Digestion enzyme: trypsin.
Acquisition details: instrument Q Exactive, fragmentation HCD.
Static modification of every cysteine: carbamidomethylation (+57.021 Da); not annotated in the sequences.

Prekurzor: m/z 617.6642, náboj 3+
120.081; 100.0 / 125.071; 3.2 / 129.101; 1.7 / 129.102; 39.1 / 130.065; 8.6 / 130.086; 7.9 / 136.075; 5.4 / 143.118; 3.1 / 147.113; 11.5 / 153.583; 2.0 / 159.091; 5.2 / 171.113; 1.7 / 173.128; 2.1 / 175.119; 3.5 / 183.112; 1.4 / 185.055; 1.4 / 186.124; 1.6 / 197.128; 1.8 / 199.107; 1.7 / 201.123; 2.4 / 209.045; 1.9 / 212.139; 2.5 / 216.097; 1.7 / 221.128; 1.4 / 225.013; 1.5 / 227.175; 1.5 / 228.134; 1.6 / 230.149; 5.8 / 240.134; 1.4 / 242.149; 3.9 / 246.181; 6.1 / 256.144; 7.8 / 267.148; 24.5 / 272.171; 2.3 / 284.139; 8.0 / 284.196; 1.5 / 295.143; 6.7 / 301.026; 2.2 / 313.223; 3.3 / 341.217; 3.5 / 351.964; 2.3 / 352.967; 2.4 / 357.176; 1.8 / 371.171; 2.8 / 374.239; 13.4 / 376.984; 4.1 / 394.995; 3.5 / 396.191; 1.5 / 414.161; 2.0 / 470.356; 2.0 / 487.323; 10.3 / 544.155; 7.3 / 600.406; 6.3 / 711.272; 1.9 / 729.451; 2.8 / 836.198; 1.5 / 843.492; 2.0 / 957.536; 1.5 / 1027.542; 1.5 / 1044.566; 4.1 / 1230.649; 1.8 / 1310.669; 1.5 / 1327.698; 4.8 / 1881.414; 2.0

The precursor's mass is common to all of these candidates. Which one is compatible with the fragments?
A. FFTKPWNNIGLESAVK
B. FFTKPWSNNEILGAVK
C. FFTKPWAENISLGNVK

B, sequence FFTKPWSNNEILGAVK.

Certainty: 0.99
Ion assignments: 120.081 = Imm-F, 129.102 = y1-18, 267.148 = a2, 374.239 = y4, 147.113 = y1, 487.323 = y5, 284.139 = internal PW, 130.086 = y1-17, 256.144 = internal PW-28, 295.143 = b2, 600.406 = y6, 246.181 = y2, 230.149 = internal TK, 159.091 = Imm-W, 1327.698 = y12, 1044.566 = y10, 242.149 = internal LGA, 341.217 = internal LGAV, 143.118 = internal LG-28, 729.451 = y7, 371.171 = internal PWS, 212.139 = internal TK-18, 843.492 = y8, 1230.649 = y11, 357.176 = internal NEI, 171.113 = internal LG, 228.134 = internal GAV, 1027.542 = y10-17, 957.536 = y9, 1310.669 = y12-17, 227.175 = internal IL, 284.196 = internal ILG, 396.191 = b3